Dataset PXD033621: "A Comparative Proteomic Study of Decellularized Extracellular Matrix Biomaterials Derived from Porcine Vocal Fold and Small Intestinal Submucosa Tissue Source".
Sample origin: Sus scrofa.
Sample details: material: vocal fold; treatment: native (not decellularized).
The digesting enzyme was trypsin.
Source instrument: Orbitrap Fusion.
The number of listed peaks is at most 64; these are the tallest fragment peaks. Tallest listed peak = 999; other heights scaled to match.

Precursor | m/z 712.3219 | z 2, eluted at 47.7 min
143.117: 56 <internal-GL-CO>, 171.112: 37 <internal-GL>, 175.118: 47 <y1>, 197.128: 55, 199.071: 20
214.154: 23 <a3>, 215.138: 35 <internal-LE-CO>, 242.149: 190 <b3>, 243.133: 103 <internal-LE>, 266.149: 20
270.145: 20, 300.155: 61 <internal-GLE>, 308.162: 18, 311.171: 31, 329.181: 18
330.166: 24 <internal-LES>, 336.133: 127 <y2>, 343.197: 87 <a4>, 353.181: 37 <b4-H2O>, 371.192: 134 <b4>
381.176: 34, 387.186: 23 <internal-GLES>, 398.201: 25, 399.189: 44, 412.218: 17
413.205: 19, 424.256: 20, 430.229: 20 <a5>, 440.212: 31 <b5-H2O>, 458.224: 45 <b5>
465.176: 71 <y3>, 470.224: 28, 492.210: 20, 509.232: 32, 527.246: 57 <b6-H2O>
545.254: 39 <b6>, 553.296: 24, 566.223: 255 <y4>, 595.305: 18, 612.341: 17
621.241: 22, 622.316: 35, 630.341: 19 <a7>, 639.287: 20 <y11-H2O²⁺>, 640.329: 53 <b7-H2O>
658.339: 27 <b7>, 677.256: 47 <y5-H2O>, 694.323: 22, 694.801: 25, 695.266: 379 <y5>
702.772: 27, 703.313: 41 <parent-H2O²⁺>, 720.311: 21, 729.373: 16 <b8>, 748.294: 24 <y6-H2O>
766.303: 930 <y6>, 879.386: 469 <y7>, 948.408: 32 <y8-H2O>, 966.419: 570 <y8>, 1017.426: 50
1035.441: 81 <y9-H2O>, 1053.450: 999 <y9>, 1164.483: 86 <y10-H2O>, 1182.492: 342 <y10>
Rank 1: AGLESSLAETEC(+58.01)R (prob. 0.99)
Molecular formula: C56H94N16O25S | Error: -0.3 ppm | Explained intensity: 89% | Cleavages seen: 10 of 12 | Measured neutral mass: 1422.629 Da | Order taken from the database: A1-L3